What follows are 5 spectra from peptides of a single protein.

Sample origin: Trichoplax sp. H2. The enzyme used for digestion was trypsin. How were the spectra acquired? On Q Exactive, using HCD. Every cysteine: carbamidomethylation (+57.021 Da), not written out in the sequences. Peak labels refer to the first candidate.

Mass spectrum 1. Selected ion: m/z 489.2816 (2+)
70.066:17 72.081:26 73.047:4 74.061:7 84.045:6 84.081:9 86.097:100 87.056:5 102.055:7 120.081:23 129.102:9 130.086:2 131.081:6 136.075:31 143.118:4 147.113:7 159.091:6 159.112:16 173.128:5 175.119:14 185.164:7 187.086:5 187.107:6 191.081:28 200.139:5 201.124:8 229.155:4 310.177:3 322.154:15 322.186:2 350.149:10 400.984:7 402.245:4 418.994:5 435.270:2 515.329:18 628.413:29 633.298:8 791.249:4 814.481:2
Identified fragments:
y1: 175.119
y3: 402.245
y4: 515.329
y5: 628.413
b2: 350.149
a2: 322.154
imm. V: 72.081
imm. Q-NH3: 84.045
imm. L/I: 86.097
imm. Y: 136.075
imm. W: 159.091
What it could be: {"YWIIQVR": 0.99}

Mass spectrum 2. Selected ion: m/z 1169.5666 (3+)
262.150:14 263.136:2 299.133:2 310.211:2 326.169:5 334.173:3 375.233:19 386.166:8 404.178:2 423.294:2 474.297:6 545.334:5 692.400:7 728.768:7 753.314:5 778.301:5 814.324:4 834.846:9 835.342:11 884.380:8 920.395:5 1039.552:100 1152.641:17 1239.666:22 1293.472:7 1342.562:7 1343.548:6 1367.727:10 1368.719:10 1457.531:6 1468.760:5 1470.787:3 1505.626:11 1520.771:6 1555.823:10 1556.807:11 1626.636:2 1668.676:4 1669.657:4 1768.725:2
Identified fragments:
y2: 262.150
y3: 375.233
y4: 474.297
y5: 545.334
y6: 692.400
y9: 1039.552
y10: 1152.641
y11: 1239.666
y12: 1367.727
y13: 1468.760
y14: 1555.823
b3: 310.211
b4: 423.294
b12: 1342.562
b13: 1505.626
b14: 1668.676
YV internal: 263.136
PID internal: 326.169
YVA internal: 334.173
STQS internal: 404.178
y12+i: 1368.719
What it could be: {"VLPIDENSDDDEYYVAISTQSLPSYFAVISR": 0.99}

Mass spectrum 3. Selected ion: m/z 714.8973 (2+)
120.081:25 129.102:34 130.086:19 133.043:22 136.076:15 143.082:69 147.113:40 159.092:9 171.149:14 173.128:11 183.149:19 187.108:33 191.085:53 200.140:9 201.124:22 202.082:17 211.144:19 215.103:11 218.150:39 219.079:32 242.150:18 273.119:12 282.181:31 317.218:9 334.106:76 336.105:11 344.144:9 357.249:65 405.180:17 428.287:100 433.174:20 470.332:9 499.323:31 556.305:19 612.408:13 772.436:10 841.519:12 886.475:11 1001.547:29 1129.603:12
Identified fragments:
y1: 147.113
y3: 357.249
y4: 470.332
y8: 841.519
y9: 1001.547
y10: 1129.603
b2: 187.108
y1-H2O: 129.102
y1-NH3: 130.086
y10-H2O(2+): 556.305
b3-H2O: 282.181
imm. C(cam): 133.043
What it could be: {"VSIQCSGNLLPIK": 0.99}
Another precursor seems to contribute: SMDVVSNASCTTNCLAPLAK (3+, m/z 713.67): y2 218.150, b2 219.079, b3 334.106, y4 428.287, b4 433.174, y5 499.323, y6 612.408, y7 772.436, y8 886.475

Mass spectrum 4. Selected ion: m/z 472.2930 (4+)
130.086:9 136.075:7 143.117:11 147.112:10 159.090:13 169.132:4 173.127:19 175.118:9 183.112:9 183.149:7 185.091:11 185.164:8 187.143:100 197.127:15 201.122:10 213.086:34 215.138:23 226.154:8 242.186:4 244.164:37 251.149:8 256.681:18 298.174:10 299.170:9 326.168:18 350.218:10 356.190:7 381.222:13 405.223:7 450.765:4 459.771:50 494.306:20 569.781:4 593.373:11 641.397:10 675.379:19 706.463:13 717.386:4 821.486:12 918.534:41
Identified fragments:
y1: 147.112
y2: 244.164
y3: 381.222
y4: 494.306
y5: 593.373
y6: 706.463
y7: 821.486
y8: 918.534
y8(2+): 459.771
b2: 242.186
b6: 641.397
y1-NH3: 130.086
y2-H2O: 226.154
y8-H2O(2+): 450.765
QAV internal: 299.170
LPD internal: 326.168
VLH internal: 350.218
PDLVLH internal: 675.379
What it could be: {"LKQAVTITLPDLVLHPK": 0.99}

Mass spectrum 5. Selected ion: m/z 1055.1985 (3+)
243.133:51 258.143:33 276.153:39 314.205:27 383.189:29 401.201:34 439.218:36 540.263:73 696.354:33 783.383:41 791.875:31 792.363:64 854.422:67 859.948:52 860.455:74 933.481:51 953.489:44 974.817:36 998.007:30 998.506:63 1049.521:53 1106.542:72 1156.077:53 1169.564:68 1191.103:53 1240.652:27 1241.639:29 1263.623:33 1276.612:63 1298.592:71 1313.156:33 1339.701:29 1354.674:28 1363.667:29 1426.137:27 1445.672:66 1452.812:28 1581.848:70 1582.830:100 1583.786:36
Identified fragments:
y2: 276.153
y3: 439.218
y4: 540.263
y6: 696.354
y7: 783.383
y8: 854.422
y9: 953.489
y11: 1169.564
y12: 1298.592
y13: 1445.672
y14(2+): 791.875
b2: 243.133
b4: 401.201
b12: 1240.652
b13: 1339.701
b14: 1452.812
b15: 1581.848
b16(2+): 859.948
b17(2+): 933.481
b18(2+): 998.007
b22(2+): 1191.103
y2-H2O: 258.143
b4-H2O: 383.189
b26-NH3(2+): 1354.674
prec-NH3(3+): 1049.521
b16(2+)+i: 860.455
b18(2+)+i: 998.506
What it could be: {"LESALVGIGREDVIEHFESEVASGVTYEK": 0.99}

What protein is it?
Death domain-containing protein (TRIADDRAFT_24276, B3RVS2, Trichoplax adhaerens).

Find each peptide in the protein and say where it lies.
VLPIDENSDDDEYYVAISTQSLPSYFAVISR (154-184), LKQAVTITLPDLVLHPK (254-270), YWIIQVR (319-325), VSIQCSGNLLPIK (401-413), LESALVGIGREDVIEHFESEVASGVTYEK (579-607).

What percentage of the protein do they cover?
Residues covered: 97; residues in the protein: 733; coverage: 13%.